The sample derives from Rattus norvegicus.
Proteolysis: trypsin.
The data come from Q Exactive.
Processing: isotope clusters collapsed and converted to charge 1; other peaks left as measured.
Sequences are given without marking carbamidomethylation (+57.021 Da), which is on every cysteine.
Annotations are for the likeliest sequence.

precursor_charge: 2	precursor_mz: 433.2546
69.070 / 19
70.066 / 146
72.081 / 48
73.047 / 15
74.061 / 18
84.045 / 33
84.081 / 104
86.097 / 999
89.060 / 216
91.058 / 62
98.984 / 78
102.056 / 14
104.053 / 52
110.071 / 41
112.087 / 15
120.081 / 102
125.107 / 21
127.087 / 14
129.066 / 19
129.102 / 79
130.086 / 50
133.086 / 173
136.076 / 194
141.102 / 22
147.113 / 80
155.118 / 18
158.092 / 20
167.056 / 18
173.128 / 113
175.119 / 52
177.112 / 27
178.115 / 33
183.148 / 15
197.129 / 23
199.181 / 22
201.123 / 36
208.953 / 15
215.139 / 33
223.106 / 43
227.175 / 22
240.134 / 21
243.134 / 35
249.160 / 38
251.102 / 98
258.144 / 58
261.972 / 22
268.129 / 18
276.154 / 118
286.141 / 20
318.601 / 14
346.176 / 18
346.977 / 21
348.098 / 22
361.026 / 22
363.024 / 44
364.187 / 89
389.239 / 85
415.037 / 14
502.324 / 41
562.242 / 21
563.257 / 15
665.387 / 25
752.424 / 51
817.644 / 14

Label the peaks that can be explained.
m/z 147.113: y1+
m/z 276.154: y2+
m/z 389.239: y3+
m/z 502.324: y4+
m/z 665.387: y5+
m/z 752.424: y6+
m/z 201.123: b2+
m/z 364.187: b3+
m/z 129.102: y1-H2O+
m/z 130.086: y1-NH3+
m/z 258.144: y2-H2O+
m/z 346.176: b3-H2O+
m/z 173.128: a2+
m/z 199.181: int LL-CO
m/z 215.139: int LE-CO
m/z 223.106: int SY-CO
m/z 227.175: int LL
m/z 243.134: int LE
m/z 251.102: int SY
m/z 84.045: imm E-H2O
m/z 84.081: imm K-NH3
m/z 86.097: imm L/I
m/z 102.056: imm E
m/z 136.076: imm Y

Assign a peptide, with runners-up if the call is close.
LSYLLEK (90%) / ISYLIEK (10%)
Leucine and isoleucine cannot be told apart here.

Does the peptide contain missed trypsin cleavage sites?
It has none.

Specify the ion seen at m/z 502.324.
The m/z 502.324 peak is y4+, meaning the last 4 residues (LLEK), charge 1+.

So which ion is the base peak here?
That's imm L/I at m/z 86.097, in other words the immonium ion of leucine or isoleucine.